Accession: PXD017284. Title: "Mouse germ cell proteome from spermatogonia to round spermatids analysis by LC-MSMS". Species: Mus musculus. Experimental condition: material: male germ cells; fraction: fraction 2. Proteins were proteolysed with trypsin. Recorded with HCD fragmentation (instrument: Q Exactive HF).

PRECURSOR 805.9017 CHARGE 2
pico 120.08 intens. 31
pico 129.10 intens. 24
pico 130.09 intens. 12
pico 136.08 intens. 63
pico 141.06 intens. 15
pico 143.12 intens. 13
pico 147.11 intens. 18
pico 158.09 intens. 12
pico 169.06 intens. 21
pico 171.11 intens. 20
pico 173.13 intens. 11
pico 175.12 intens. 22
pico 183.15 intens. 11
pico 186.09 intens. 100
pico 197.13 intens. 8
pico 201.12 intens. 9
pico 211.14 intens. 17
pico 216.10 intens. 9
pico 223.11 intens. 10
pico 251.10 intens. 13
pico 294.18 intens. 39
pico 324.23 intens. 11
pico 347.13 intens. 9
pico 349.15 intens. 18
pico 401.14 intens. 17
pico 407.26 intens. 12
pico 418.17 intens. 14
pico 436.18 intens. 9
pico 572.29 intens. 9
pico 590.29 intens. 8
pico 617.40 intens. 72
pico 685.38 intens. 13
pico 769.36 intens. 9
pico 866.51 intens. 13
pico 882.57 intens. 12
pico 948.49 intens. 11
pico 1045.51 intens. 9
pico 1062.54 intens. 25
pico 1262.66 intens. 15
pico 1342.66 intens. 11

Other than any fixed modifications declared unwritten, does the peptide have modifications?
The answer is no.

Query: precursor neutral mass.
1609.789 Da, i.e. (m/z − 1.00728) × 2.

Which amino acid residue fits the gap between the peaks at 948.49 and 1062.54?
The gap equals 114.05 and corresponds to asparagine (N), which has a residue mass of 114.04.

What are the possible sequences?
ANYSLNTDDPLIFK (firm, 99%)

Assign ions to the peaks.
120.08 [imm. F] | 129.10 [y1-H2O] | 130.09 [y1-NH3] | 136.08 [imm. Y] | 147.11 [y1] | 158.09 [a2] | 169.06 [b2-NH3] | 173.13 [internal SL-CO] | 183.15 [internal PL-CO] | 186.09 [b2] | 201.12 [internal SL] | 211.14 [internal PL] | 216.10 [internal NT] | 223.11 [internal YS-CO] | 251.10 [internal YS] | 294.18 [y2] | 324.23 [internal PLI] | 349.15 [b3] | 407.26 [y3] | 418.17 [b4-H2O] | 436.18 [b4] | 617.40 [y5] | 948.49 [y8] | 1045.51 [y9-NH3] | 1062.54 [y9] | 1262.66 [y11]

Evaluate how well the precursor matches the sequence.
m/z (calc) = 805.9067; error = -6.2 ppm.

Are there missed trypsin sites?
Missed sites: 0.

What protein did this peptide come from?
Adenosine deaminase (Ada, P03958), residues 288 to 301.